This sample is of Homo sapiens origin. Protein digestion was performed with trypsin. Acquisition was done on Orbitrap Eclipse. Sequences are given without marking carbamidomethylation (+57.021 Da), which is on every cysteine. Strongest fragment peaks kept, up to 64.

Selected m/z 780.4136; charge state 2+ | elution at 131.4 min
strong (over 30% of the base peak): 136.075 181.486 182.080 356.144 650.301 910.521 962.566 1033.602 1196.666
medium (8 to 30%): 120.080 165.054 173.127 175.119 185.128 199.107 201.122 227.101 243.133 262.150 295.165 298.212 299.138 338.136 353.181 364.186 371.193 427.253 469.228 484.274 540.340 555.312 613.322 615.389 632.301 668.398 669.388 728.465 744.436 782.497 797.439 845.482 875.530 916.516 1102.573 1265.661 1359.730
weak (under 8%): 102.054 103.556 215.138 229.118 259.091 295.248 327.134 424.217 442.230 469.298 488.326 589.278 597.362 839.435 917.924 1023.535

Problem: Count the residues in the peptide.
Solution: Peptide length = 13 residues.

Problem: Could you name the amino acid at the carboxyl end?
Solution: Tyrosine, written Y.

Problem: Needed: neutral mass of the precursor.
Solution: It is 1558.813 Da, since (m/z − 1.00728) × 2 gives that value.

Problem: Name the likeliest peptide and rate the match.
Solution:
  ALLELQLEPEELY - 0.98

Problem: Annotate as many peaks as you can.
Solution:
ion	m/z
imm E	102.054
imm Y	136.075
y1	182.080
b2	185.128
y2	295.165
b3	298.212
int. EPE-H2O	338.136
int. ELQ-H2O	353.181
int. EPE	356.144
int. ELQ	371.193
b4	427.253
int. LEPE	469.228
int. LLEL	469.298
int. LELQ	484.274
b5	540.340
y5	650.301
b6	668.398
b8	910.521
b11	1265.661

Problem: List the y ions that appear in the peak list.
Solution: y1, y2 and y5.

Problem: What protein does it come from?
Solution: Elongation factor 2 (EEF2, P13639), residues 163 to 175.

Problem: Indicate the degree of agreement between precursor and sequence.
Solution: Calculation gives m/z 780.4138, hence an error of -0.3 ppm.

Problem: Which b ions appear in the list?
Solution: b2, b3, b4, b5, b6, b8 and b11.